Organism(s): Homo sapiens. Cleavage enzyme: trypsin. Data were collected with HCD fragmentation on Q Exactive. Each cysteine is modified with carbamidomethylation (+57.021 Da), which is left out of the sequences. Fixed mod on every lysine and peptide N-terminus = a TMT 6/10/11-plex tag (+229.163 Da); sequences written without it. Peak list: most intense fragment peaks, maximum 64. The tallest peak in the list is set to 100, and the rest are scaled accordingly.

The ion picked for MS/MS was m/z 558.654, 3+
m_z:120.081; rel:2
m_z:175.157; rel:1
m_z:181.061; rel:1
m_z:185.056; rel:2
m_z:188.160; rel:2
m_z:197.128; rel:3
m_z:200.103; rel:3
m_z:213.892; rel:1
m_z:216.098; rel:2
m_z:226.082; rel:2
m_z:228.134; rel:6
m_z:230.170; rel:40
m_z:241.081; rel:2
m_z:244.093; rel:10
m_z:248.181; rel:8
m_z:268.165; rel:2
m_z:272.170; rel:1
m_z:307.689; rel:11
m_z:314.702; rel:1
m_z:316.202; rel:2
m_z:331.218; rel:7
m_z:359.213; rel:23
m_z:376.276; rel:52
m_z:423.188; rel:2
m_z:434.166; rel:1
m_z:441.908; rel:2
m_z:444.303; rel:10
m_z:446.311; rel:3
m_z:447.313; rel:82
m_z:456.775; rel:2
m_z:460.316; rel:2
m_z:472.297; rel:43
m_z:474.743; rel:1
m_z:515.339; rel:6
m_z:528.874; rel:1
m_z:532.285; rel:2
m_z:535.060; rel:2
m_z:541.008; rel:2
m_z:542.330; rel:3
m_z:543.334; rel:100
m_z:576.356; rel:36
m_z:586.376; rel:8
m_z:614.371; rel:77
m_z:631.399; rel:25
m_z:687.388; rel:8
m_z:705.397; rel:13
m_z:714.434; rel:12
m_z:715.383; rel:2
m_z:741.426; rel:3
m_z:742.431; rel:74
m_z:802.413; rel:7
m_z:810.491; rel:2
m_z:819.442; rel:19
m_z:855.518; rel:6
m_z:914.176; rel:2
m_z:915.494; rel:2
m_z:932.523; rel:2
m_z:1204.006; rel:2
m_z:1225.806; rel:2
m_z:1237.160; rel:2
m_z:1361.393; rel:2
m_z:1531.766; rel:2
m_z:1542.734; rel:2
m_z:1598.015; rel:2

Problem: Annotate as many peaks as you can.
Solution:
m/z 376.276: y1 +K
m/z 447.313: y2 +A
m/z 576.356: y3 +E
m/z 705.397: y4 +E
m/z 819.442: y5 +N
m/z 932.523: y6 +L
m/z 359.213: b1 +E
m/z 472.297: b2 +L
m/z 543.334: b3 +A
m/z 614.371: b4 +A
m/z 742.431: b5 +Q
m/z 855.518: b6 +L
m/z 687.388: y4-H2O
m/z 802.413: y5-NH3
m/z 915.494: y6-NH3
m/z 331.218: a1
m/z 444.303: a2
m/z 515.339: a3
m/z 586.376: a4
m/z 714.434: a5
m/z 200.103: internal AQ
m/z 216.098: internal NE-CO
m/z 226.082: internal NE-H2O
m/z 228.134: internal LN
m/z 244.093: internal NE
m/z 230.170: intact tag

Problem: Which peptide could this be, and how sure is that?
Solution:
#1 ELAAQLNEEAK | 99%

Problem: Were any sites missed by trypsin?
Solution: Zero.

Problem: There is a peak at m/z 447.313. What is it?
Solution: The ion y2 accounts for m/z 447.313: the last 2 residues (AK), charge 1+.